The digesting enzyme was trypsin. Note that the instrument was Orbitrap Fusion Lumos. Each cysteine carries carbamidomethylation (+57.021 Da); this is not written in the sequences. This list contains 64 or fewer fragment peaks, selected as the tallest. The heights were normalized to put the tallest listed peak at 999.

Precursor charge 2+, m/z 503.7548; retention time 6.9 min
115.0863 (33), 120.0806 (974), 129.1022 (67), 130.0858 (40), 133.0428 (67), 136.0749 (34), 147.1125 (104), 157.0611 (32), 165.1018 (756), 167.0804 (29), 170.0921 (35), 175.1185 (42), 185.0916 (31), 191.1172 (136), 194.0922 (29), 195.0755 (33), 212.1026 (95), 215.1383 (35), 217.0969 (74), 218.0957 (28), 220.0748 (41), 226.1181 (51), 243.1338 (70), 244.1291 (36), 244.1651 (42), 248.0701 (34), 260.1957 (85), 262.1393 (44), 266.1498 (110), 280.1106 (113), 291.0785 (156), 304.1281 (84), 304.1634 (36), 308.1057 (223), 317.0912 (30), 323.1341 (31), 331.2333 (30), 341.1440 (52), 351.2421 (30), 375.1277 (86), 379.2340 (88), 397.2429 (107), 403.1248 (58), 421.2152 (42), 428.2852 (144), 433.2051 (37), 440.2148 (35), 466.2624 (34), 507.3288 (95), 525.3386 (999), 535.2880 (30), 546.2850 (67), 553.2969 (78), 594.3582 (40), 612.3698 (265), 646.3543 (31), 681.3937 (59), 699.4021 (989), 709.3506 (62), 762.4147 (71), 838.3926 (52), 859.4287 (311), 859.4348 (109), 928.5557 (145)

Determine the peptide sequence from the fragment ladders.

The precursor at m/z 503.7548 with charge 2+ has a neutral mass of 1005.495 Da.

From the C-terminus, the y series, with water plus one proton (19.018) as its origin:
y1 147.1125: +128.0947 = K
y2 260.1957: +113.0832 = L/I
y3 331.2333: +71.0376 = A
y4 428.2852: +97.0519 = P
y5 525.3386: +97.0534 = P
y6 612.3698: +87.0312 = S
y7 699.4021: +87.0323 = S
y8 859.4348: +160.0327 = C(+57.02)
From the last y ion to the whole peptide (MH+): 147.07 = F

FCSSPPALK matches; calculated mass 1005.495 Da. These steps cannot tell L from I.

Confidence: 0.99
Peak assignments: 120.08 [immonium F], 129.10 [y1-H2O], 130.09 [y1-NH3], 133.04 [immonium C(cam)], 147.11 [y1], 167.08 [internal SP-H2O], 185.09 [internal SP], 220.07 [internal CS-CO], 248.07 [internal CS], 260.20 [y2], 266.15 [internal PPA], 280.11 [a2], 308.11 [b2], 331.23 [y3], 379.23 [internal PPAL], 421.22 [y8-H2O++], 428.29 [y4], 525.34 [y5], 594.36 [y6-H2O], 612.37 [y6], 681.39 [y7-H2O], 699.40 [y7], 859.43 [y8]